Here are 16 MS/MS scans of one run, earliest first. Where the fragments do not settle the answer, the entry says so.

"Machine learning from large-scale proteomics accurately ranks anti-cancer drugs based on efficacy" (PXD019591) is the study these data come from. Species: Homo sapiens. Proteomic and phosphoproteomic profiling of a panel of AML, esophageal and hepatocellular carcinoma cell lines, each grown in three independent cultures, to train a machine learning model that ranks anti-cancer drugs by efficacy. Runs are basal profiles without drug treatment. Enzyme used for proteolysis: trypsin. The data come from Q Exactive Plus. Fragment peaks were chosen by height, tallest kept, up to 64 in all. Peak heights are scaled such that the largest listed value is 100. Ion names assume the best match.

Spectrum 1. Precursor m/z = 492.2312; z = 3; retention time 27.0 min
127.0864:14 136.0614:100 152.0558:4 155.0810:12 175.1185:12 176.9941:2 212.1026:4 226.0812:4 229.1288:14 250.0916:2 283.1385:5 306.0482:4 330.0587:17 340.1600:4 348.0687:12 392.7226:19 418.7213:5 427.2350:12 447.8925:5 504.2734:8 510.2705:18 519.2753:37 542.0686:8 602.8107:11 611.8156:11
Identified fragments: 519.2753 = y9-H3PO4^2; 392.7226 = y6^2; 127.0864 = a2; 427.2350 = y7-H3PO4^2; 155.0810 = b2; 175.1185 = y1; 611.8156 = y11-H3PO4^2; 283.1385 = PGQ internal; 340.1600 = b4; 212.1026 = b3
ID: GPGQPSS[+79.9663]PQRLDR (prob. 95%)
Intensity explained: 38%

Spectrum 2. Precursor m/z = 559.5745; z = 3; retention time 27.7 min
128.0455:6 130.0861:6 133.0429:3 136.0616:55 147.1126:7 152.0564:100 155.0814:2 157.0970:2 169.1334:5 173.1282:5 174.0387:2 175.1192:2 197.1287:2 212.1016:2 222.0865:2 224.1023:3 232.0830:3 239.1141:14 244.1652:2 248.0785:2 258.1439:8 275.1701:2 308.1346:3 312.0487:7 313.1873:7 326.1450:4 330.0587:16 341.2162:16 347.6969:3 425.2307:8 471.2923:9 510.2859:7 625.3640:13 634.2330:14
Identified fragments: 239.1141 = b2; 625.3640 = y6; 471.2923 = y4; 258.1439 = y2-NH3; 313.1873 = y6^2; 147.1126 = y1; 130.0861 = y1-NH3; 326.1450 = b3; 347.6969 = y7-H3PO4^2; 133.0429 = Imm-C(cam); 308.1346 = b3-H2O; 275.1701 = y2
ID: THSLC[+57.0215]NGDS[+79.9663]PGPVQK (prob. 98%)
Intensity explained: 23%

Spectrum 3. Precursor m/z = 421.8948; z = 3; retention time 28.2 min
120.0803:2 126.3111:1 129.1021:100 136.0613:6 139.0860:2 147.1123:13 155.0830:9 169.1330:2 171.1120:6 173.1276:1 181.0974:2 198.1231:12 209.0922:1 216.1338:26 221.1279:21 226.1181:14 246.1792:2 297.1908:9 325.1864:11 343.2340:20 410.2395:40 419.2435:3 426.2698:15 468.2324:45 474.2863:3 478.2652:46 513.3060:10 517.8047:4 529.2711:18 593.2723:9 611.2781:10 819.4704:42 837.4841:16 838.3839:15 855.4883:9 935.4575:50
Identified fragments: 129.1021 = y1-H2O; 935.4575 = y9; 468.2324 = y9^2; 343.2340 = y3; 837.4841 = y9-H3PO4; 426.2698 = b4; 226.1181 = PGA internal; 147.1123 = y1; 325.1864 = PGAV internal; 513.3060 = y5-H3PO4; 611.2781 = y5; 593.2723 = y5-H2O; 419.2435 = y9-H3PO4^2; 246.1792 = y2; 173.1276 = a2
ID: ISKPGAVS[+79.9663]TPVK (prob. 70%); or ISKPGAVST[+79.9663]PVK (prob. 25%)
Localization is not certain.

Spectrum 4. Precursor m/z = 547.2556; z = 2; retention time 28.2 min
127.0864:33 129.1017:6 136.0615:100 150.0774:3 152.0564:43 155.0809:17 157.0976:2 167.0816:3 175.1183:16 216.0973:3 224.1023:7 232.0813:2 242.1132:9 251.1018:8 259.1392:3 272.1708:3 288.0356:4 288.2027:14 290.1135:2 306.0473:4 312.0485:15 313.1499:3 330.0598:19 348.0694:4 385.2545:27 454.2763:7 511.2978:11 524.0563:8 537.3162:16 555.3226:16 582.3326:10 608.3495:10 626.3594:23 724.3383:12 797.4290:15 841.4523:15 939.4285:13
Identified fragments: 127.0864 = a2; 385.2545 = y3; 626.3594 = y6-H3PO4; 155.0809 = b2; 175.1183 = y1; 555.3226 = y5-H3PO4; 841.4523 = y8-H3PO4; 288.2027 = y2; 939.4285 = y8; 724.3383 = y6; 242.1132 = b3; 224.1023 = b3-H2O; 454.2763 = y4-H3PO4; 313.1499 = PSQ internal; 216.0973 = SQ internal
ID: GPSQATS[+79.9663]PIR (prob. 98%)
Intensity explained: 42%

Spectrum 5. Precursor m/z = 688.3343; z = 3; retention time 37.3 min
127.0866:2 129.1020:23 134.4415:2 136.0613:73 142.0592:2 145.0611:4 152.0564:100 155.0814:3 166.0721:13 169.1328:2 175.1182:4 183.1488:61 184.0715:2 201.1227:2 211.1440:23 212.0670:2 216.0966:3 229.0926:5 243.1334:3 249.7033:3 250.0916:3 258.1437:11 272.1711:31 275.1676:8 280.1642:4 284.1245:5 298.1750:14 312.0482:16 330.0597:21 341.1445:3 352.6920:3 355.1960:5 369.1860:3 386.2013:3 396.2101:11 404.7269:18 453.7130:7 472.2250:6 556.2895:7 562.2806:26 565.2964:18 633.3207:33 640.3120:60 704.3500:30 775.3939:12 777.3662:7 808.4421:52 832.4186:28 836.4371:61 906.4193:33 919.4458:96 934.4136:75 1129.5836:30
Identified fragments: 919.4458 = y10; 934.4136 = b8; 183.1488 = PL-CO internal; 836.4371 = b8-H3PO4; 640.3120 = b6-H3PO4; 633.3207 = y6; 906.4193 = a8; 704.3500 = y7; 1129.5836 = y12; 832.4186 = y9; 562.2806 = y5; 211.1440 = PL internal; 129.1020 = y1-H2O; 565.2964 = y12^2; 298.1750 = PLS internal; 775.3939 = y8; 258.1437 = y2-NH3; 275.1676 = y2; 556.2895 = y12-H2O^2; 472.2250 = b4; 355.1960 = PLSG internal; 229.0926 = b2; 280.1642 = PLS-H2O internal; 145.0611 = SG internal; 216.0966 = SGA internal; 386.2013 = y3-H2O; 369.1860 = b7-H3PO4^2; 212.0670 = b2-NH3; 201.1227 = LS internal
ID: NNSRVS[+79.9663]PVPLSGAAAGTEQK (prob. 98%)
Intensity explained: 64%

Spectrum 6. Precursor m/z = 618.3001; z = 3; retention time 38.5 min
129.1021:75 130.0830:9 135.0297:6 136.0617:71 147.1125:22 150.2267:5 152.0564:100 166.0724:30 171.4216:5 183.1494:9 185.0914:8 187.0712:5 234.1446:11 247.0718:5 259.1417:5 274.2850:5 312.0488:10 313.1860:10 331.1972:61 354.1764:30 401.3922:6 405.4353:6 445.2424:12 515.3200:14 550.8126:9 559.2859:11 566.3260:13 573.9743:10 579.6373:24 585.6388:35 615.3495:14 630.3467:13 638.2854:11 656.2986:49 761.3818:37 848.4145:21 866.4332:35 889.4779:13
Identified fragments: 129.1021 = y1-H2O; 331.1972 = y3; 656.2986 = b6-H3PO4; 761.3818 = y7; 866.4332 = b8-H3PO4; 585.6388 = parent-H3PO4^3; 147.1125 = y1; 515.3200 = y5; 630.3467 = y6; 889.4779 = y8; 445.2424 = y8^2; 234.1446 = y2; 313.1860 = y3-H2O
ID: ETERAS[+79.9663]PIKMDLAPSK (prob. 95%); or ET[+79.9663]ERASPIKMDLAPSK (prob. 5%)
Localization is not certain.
Intensity explained: 48%

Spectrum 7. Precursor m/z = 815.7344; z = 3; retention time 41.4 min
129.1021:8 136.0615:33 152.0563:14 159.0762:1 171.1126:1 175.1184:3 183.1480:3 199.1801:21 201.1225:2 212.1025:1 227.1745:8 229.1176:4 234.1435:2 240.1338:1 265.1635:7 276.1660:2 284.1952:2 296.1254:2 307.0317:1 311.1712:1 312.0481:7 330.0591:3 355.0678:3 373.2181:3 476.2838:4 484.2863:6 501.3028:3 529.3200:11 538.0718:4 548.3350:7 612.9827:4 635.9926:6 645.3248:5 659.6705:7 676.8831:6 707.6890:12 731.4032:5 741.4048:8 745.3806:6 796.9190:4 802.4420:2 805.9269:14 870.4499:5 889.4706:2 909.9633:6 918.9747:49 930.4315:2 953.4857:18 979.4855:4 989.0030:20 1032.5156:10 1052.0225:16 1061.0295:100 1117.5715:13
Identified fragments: 1061.0295 = y19-H3PO4^2; 918.9747 = y15^2; 199.1801 = a2; 989.0030 = y17-H3PO4^2; 953.4857 = y16-H3PO4^2; 805.9269 = y13^2; 1117.5715 = y20-H3PO4^2; 529.3200 = y4; 1032.5156 = y18-H3PO4^2; 741.4048 = y12^2; 227.1745 = b2; 548.3350 = y9^2; 265.1635 = y4^2; 909.9633 = b17-H3PO4^2; 484.2863 = y8^2; 676.8831 = y11^2; 870.4499 = y14^2; 796.9190 = y13-H2O^2; 229.1176 = LD internal; 175.1184 = y1; 373.2181 = y3; 276.1660 = y2; 284.1952 = b3; 201.1225 = LD-CO internal; 159.0762 = SA internal; 171.1126 = LG internal
ID: ILGSAS[+79.9663]PEEEQEKPILDRPTR (prob. 90%)
Intensity explained: 67%

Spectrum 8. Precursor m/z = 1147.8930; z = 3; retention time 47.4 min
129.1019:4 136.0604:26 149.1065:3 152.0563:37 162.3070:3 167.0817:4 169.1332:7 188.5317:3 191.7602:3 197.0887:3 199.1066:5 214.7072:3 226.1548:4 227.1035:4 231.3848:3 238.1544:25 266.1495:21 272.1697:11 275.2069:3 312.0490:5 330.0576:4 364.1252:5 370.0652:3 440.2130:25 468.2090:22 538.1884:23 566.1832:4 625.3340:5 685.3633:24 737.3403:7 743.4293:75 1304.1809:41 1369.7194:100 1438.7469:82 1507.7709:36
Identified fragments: 1369.7194 = y12; 1438.7469 = y29^2; 743.4293 = y6; 1304.1809 = y26^2; 685.3633 = y12^2; 538.1884 = a5; 468.2090 = b5-H3PO4; 737.3403 = b8-H3PO4; 199.1066 = PT internal; 364.1252 = S[+79.9663]PV internal; 129.1019 = y1-H2O; 227.1035 = PE internal; 566.1832 = b5; 226.1548 = PK internal; 275.2069 = y2; 370.0652 = b3
ID: SDS[+79.9663]PVPTAPTSGGPKPSTASAVPELATDPELEKK (prob. 50%); or S[+79.9663]DSPVPTAPTSGGPKPSTASAVPELATDPELEKK (prob. 10%)
Localization is not certain.

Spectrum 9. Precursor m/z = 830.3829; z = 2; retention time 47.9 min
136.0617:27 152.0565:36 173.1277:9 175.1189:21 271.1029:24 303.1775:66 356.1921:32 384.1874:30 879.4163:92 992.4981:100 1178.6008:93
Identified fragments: 992.4981 = y9; 1178.6008 = y11; 879.4163 = y8; 303.1775 = y2; 384.1874 = b5-H3PO4; 271.1029 = b4-H3PO4; 175.1189 = y1
ID: SGS[+79.9663]GISVISSTSVDQR (prob. 50%); or S[+79.9663]GSGISVISSTSVDQR (prob. 35%)
Localization is not certain.

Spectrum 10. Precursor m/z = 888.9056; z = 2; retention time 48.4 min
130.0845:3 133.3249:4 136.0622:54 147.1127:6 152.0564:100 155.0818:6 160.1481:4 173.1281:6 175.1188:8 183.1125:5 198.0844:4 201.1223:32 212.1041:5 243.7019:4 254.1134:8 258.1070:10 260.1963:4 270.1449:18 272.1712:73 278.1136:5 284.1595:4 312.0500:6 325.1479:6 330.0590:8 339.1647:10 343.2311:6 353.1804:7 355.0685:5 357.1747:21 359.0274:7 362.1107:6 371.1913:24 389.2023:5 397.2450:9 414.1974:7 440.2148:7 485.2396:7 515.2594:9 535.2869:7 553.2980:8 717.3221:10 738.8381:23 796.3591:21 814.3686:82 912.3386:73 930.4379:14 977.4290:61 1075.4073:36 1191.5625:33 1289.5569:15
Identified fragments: 814.3686 = y8-H3PO4; 912.3386 = y8; 272.1712 = y2; 977.4290 = y9-H3PO4; 1075.4073 = y9; 1191.5625 = y11-H3PO4; 201.1223 = b2; 357.1747 = b4-H2O; 270.1449 = b3-H2O; 1289.5569 = y11; 717.3221 = y7-H3PO4; 515.2594 = y5-H3PO4; 175.1188 = y1; 173.1281 = a2; 183.1125 = b2-H2O; 389.2023 = TSSI internal
ID: VTSSITIYPSDSSS[+79.9663]PR (prob. 80%); or VTSSITIYPSDS[+79.9663]SSPR (prob. 10%); or VTSSITIYPSDSS[+79.9663]SPR (prob. 5%)
Localization is not certain.

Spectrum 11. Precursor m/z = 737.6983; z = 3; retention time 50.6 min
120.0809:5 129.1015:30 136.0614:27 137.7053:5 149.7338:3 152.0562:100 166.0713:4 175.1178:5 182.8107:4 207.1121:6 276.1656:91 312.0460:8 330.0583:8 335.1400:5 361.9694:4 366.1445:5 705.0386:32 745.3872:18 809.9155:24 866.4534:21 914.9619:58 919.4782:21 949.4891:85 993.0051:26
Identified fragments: 276.1656 = y2; 949.4891 = y9; 705.0386 = parent-H3PO4^3; 993.0051 = y19-H3PO4^2; 809.9155 = y15^2; 866.4534 = y16^2; 919.4782 = b18-H3PO4^2; 745.3872 = y14^2; 120.0809 = Imm-F; 175.1178 = y1
ID: KSPS[+79.9663]LESLSRPPSLGFGDTR (prob. 75%); or KS[+79.9663]PSLESLSRPPSLGFGDTR (prob. 15%)
Localization is not certain.

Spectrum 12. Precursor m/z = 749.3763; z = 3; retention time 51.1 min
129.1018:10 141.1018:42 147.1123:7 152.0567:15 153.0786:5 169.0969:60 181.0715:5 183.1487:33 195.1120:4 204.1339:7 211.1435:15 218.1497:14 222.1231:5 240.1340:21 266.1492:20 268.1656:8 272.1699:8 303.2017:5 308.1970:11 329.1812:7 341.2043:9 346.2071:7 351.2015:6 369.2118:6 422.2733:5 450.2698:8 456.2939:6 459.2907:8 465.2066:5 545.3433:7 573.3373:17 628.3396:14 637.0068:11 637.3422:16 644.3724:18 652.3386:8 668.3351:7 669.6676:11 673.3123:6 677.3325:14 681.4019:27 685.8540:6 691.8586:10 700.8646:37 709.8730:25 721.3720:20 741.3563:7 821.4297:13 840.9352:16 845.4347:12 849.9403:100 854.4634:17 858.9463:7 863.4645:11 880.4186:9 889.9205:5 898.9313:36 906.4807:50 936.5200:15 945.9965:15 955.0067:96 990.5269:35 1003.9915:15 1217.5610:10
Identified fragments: 849.9403 = y17-H3PO4^2; 955.0067 = y19-H3PO4^2; 169.0969 = b2; 906.4807 = y18-H3PO4^2; 141.1018 = a2; 898.9313 = y17^2; 990.5269 = y20-H3PO4^2; 183.1487 = PL-CO internal; 240.1340 = b3; 721.3720 = y14-H3PO4^2; 266.1492 = PAP internal; 644.3724 = y6; 1003.9915 = y19^2; 211.1435 = PL internal; 677.3325 = y12^2; 218.1497 = y2; 628.3396 = y12-H3PO4^2; 821.4297 = y16-H3PO4^2; 845.4347 = b18-H3PO4^2; 669.6676 = y19^3; 129.1018 = y1-H2O; 459.2907 = y4; 268.1656 = PLG internal; 450.2698 = b5; 329.1812 = y3-NH3; 346.2071 = y3; 147.1123 = y1; 685.8540 = y13-H3PO4^2; 369.2118 = PLGT internal; 889.9205 = y17-H2O^2; 422.2733 = a5; 222.1231 = b3-H2O
ID: APAPLGTVADSLRAS[+79.9663]DGQLQAK (prob. 60%); or APAPLGTVADS[+79.9663]LRASDGQLQAK (prob. 40%)
Localization is not certain.

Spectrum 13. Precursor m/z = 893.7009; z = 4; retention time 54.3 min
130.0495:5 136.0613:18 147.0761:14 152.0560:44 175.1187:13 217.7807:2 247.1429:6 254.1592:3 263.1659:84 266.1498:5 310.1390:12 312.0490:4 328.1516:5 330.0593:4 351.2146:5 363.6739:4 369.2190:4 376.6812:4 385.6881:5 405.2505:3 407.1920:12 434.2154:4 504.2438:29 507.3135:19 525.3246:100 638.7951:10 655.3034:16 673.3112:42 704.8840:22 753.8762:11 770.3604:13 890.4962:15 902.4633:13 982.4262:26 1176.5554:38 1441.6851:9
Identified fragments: 525.3246 = y4; 263.1659 = y4^2; 673.3112 = b6; 1176.5554 = b11; 504.2438 = PPPPD internal; 704.8840 = y13-H3PO4^2; 507.3135 = y4-H2O; 655.3034 = b6-H2O; 902.4633 = y16^2; 175.1187 = y1; 770.3604 = b7; 407.1920 = PPPD internal; 310.1390 = PPD internal; 753.8762 = y13^2; 1441.6851 = b14; 351.2146 = PPR internal; 328.1516 = b6-H2O^2; 266.1498 = PPA internal; 385.6881 = b7^2; 376.6812 = b7-H2O^2; 434.2154 = b8^2; 405.2505 = PPPL internal; 254.1592 = PR internal
ID: KQDAETPPPPDPPAPETLLAPPPLPST[+79.9663]PDPPRR (prob. 65%); or KQDAETPPPPDPPAPETLLAPPPLPS[+79.9663]TPDPPRR (prob. 20%)
Localization is not certain.

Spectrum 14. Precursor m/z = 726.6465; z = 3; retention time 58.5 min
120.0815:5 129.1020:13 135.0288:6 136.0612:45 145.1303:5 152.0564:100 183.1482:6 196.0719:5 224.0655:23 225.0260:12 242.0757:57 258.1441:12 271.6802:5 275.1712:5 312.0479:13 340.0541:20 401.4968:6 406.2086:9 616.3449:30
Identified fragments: 242.0757 = b3-H3PO4; 616.3449 = y5; 340.0541 = b3; 129.1020 = y1-H2O; 258.1441 = y2-NH3; 225.0260 = b2; 406.2086 = y3; 275.1712 = y2
ID: S[+79.9663]GDLGDMEPLKGTT[+79.9663]PLMQK (prob. 70%); or S[+79.9663]GDLGDMEPLKGT[+79.9663]TPLMQK (prob. 20%)
Localization is not certain.

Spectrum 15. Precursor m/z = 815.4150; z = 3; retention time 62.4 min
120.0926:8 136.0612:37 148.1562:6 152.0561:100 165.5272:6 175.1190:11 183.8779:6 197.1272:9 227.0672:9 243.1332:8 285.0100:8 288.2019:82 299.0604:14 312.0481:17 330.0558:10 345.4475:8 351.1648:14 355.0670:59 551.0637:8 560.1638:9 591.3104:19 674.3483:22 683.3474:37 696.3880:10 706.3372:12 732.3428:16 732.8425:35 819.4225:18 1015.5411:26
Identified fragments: 288.2019 = y2; 683.3474 = y13-H3PO4^2; 1015.5411 = y9; 591.3104 = y5; 819.4225 = y7; 732.3428 = y13^2; 706.3372 = y6; 175.1190 = y1; 696.3880 = b7
ID: TPTISPVITAPPSS[+79.9663]PVLDTSDIR (prob. 70%); or TPTISPVITAPPS[+79.9663]SPVLDTSDIR (prob. 15%)
Localization is not certain.

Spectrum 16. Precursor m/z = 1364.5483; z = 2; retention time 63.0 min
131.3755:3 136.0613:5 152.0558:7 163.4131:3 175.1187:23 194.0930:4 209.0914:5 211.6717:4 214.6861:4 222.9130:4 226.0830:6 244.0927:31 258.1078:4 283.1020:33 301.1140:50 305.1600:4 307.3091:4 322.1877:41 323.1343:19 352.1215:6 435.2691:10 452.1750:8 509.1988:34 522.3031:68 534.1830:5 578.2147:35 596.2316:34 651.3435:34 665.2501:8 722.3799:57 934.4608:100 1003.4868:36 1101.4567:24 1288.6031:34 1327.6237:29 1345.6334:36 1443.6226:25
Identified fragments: 934.4608 = y8; 522.3031 = y4; 722.3799 = y6; 301.1140 = NEG internal; 322.1877 = y2; 1345.6334 = y13-H3PO4; 1003.4868 = y9-H3PO4; 578.2147 = b6-H2O; 509.1988 = b5; 596.2316 = b6; 1288.6031 = y12-H3PO4; 651.3435 = y5; 283.1020 = NEG-H2O internal; 244.0927 = NE internal; 1443.6226 = y13; 1101.4567 = y9; 175.1187 = y1; 323.1343 = b3; 435.2691 = y3; 452.1750 = b4; 665.2501 = b7-H2O; 226.0830 = NE-H2O internal; 209.0914 = b2; 305.1600 = y2-NH3; 258.1078 = QE internal
ID: [-17.0265]-QPNEGSSSQEEEGPSTS[+79.9663]PDAESLFR (prob. 98%)
Intensity explained: 91%